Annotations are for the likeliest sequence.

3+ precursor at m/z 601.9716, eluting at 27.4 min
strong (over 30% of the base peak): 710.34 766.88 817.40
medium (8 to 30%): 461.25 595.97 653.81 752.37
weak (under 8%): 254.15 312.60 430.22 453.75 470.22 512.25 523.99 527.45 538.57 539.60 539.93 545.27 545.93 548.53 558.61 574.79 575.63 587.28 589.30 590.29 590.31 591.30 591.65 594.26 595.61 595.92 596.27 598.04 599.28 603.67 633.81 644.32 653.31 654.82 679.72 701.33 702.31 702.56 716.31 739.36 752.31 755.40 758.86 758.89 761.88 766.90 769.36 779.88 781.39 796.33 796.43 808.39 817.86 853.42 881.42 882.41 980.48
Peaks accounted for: 461.25: y4 | 589.30: y5 +Q | 752.37: y6 +Y | 881.42: y7 +E | 980.48: y8 +V | 653.31: y11++ +TSH | 710.34: y12++ +N | 766.88: y13++ +I | 817.40: y14++ +T | 545.27: y14+++ | 701.33: y12-H2O++ | 808.39: y14-H2O++ | 254.15: b3-H2O | 595.97: p-H2O+++
Assignment: GITINTSHVEYQTANR (prob. 99%)
Modifications: none; Chemical formula: C76H122N24O27; Precursor mass error: +1.0 ppm; Share of listed intensity explained: 65%; Bonds covered: 9 of 15; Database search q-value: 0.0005; Observed mass: 1802.893 Da; Residues whose order the peaks leave open: G1-I2, T6-H8, T13-R16

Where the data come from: Proteolysis was carried out with trypsin. Instrument | timsTOF Pro.